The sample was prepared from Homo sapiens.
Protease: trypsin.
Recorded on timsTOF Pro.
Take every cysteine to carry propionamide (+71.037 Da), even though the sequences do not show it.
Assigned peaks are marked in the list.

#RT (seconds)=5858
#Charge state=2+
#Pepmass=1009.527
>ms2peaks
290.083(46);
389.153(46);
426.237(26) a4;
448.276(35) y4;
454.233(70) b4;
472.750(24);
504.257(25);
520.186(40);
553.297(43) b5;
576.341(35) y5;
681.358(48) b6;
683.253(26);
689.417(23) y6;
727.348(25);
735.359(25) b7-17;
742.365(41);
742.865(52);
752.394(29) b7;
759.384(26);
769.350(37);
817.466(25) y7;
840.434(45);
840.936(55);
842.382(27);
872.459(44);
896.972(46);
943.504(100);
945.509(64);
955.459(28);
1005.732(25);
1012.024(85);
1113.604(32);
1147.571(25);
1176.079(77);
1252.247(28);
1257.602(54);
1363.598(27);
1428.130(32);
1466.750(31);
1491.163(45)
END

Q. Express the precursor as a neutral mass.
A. 2017.039 Da, the result of (m/z minus 1.00728) times 2.

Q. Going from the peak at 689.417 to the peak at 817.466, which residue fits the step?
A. It works out to 128.049, which fits glutamine (Q) (residue mass 128.059).

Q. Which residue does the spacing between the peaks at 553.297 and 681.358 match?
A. Difference 128.061, in line with glutamine (Q) (residue mass 128.059).

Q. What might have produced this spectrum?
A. PENLVQACFQQIQTVTK (0.99)